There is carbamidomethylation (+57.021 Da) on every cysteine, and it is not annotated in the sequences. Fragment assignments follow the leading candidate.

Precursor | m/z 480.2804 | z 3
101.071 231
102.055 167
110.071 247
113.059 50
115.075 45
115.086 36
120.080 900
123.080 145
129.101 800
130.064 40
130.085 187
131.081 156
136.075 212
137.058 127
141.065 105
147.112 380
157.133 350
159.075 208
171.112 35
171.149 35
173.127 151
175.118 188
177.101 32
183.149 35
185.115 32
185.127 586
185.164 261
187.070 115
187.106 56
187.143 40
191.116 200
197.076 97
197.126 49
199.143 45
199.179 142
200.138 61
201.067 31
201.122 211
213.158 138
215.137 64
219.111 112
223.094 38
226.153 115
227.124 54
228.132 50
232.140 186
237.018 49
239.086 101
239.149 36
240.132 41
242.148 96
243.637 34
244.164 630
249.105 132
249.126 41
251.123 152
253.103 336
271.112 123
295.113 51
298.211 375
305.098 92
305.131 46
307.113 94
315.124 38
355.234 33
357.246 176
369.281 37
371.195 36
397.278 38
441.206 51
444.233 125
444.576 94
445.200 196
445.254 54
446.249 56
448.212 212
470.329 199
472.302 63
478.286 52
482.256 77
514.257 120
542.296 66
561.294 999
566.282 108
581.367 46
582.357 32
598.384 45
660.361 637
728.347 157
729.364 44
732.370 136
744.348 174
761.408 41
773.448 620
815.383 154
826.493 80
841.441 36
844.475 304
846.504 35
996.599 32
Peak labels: y1-H2O = 129.10 | y2 = 244.16 | y1 = 147.11 | immonium Q = 101.07 | a2 = 159.08 | y4 = 470.33 | y1-NH3 = 130.09 | y3 = 357.25 | b7 = 728.35 | b5 = 514.26 | y2-H2O = 226.15 | b2 = 187.07 | y7 = 826.49 | y5-NH3 = 581.37 | y5 = 598.38 | b3 = 315.12 | b8 = 841.44 | y9 = 996.60
Sequence: ADQKAVDLQILPK, probability 0.99
PTMs: none | Chemical formula: C64H111N17O20 | Monoisotopic mass: 1437.8191 Da | Explained intensity: 23% | Cleavages seen: 11 of 12 | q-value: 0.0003 | Protein match: Large ribosomal subunit protein eL6 (Rpl6, P47911) | Residues: 256-268 | Species: Mus musculus | Precursor neutral mass: 1437.819 Da

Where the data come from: Species in the dataset: Homo sapiens and Mus musculus. Sample conditions: method: HCD, Orbitrap MS/MS peak list (MaxQuant). The protease here was trypsin. Multiply charged fragments may be listed at their singly charged m/z, since the data were charge-deconvoluted.